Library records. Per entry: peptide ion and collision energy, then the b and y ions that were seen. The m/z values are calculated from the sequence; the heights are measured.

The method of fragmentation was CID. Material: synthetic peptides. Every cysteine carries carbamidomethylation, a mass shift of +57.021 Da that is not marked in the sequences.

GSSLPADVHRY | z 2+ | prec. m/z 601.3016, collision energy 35
232.093 2 b3
338.182 9 y2
345.177 5 b4
429.217 51 y7^2
475.241 16 y3
485.759 14 y8^2
510.765 19 b10^2
529.275 8 y9^2
572.791 1 y10^2
574.310 11 y4
628.294 2 b7
689.337 8 y5
727.362 2 b8
760.374 6 y6
857.426 100 y7
864.421 5 b9
970.510 2 y8

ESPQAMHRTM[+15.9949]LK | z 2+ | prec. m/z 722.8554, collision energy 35
508.280 10 y4
513.230 10 b5
566.292 5 y9^2
593.261 15 b10^2
614.818 100 y10^2
644.271 10 b6
649.803 45 b11^2
658.334 100 y11^2
664.381 35 y5
781.330 15 b7
801.440 30 y6
932.480 15 y7
937.431 10 b8
1003.518 15 y8

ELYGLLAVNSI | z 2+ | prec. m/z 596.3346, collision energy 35
219.134 16 y2
243.134 4 b2
333.177 35 y3
406.197 7 b3
432.245 44 y4
463.219 5 b4
503.282 91 y5
576.303 79 b5
616.366 100 y6
689.387 88 b6
729.451 7 y7
760.424 80 b7
786.472 12 y8
859.492 87 b8
949.535 5 y9
973.535 20 b9
1060.567 17 b10
1062.619 1 y10